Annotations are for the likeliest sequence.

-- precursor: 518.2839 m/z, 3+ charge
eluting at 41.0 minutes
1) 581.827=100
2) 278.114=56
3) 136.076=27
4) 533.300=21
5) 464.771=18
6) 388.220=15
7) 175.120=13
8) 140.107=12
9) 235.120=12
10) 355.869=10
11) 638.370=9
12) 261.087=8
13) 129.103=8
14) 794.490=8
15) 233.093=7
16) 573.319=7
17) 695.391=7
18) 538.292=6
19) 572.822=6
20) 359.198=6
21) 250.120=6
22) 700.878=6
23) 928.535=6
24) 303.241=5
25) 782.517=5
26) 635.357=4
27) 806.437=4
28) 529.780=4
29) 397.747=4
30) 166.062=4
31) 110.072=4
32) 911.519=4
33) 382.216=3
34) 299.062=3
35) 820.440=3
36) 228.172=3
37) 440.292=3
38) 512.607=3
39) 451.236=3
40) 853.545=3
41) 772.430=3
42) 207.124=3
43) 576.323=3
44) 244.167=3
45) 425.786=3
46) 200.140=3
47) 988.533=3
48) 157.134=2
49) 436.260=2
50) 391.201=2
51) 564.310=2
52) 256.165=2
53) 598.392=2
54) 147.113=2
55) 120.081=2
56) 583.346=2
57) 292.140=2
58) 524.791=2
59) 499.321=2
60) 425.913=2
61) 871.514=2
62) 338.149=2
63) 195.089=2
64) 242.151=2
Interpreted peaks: y1 +R = 175.12; y5 = 576.32; y8 +PVV = 871.51; y8++ = 436.26; y9 +G = 928.54; y9++ = 464.77; y10++ +H = 533.30; y11++ +P = 581.83; y11+++ = 388.22; y12++ +I = 638.37; y12+++ = 425.91; y13++ +N = 695.39; b2 +YN = 278.11; b3 +I = 391.20; y10-NH3++ = 524.79; y11-H2O++ = 572.82; y11-NH3++ = 573.32; b2-NH3 = 261.09; a2 = 250.12; precursor-NH3+++ = 512.61; int HG = 195.09; int PH-CO = 207.12; int PH = 235.12; int VVG = 256.17; int PHG = 292.14; H immonium = 110.07; Y immonium = 136.08
Peptide call: YNIPHGPVVGSTRR (prob. 99%)
Modifications: none; Calculated monoisotopic mass: 1551.8270 Da; Error: +1.8 ppm; Backbone bonds with an ion: 8 of 13; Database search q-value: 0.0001; Taxon: Homo sapiens; Precursor neutral mass: 1551.830 Da

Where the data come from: Origin (species): Homo sapiens. Conditions of this sample: strain: U2OS; material: cells (histone gel bands from total extract). Digestion was done with trypsin. Spectra were acquired by HCD fragmentation; the instrument was Q Exactive HF.